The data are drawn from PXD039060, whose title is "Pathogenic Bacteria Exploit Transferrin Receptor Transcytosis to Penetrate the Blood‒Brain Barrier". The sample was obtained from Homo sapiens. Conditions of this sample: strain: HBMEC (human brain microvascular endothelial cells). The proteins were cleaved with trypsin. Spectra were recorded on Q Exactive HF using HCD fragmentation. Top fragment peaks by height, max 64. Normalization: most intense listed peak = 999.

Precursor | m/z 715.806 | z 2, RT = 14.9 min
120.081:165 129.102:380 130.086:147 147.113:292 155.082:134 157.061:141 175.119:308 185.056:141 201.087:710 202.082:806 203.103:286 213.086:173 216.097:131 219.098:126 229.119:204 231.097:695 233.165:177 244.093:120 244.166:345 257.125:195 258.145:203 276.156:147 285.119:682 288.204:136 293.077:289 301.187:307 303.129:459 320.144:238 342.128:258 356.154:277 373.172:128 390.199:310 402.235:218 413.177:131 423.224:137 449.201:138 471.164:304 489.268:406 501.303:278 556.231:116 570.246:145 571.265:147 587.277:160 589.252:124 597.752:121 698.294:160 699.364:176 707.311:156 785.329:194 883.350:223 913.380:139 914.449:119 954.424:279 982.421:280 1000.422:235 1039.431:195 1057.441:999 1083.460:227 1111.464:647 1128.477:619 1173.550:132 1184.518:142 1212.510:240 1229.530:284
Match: SNTAGSQSQVETEA + a sodium ion in place of a proton (+21.982 Da) (site open) (highly likely, 90%)
Neutral mass: 1429.597 Da
Explained peaks: 185.06 b2-NH3, 201.09 y2-H2O, 202.08 b2, 203.10 internal TE-CO, 213.09 internal TE-H2O, 216.10 internal NT, 219.10 y2, 231.10 internal TE, 285.12 b3-H2O, 303.13 b3, 320.14 y3, 356.15 b4-H2O, 413.18 b5-H2O, 471.16 y4, 570.25 y5, 698.29 y6, 785.33 y7, 913.38 y8, 982.42 y9-H2O, 1000.42 y9, 1039.43 y10-H2O, 1057.44 y10, 1083.46 a11, 1111.46 b11, 1128.48 y11, 1184.52 a12, 1212.51 b12, 1229.53 y12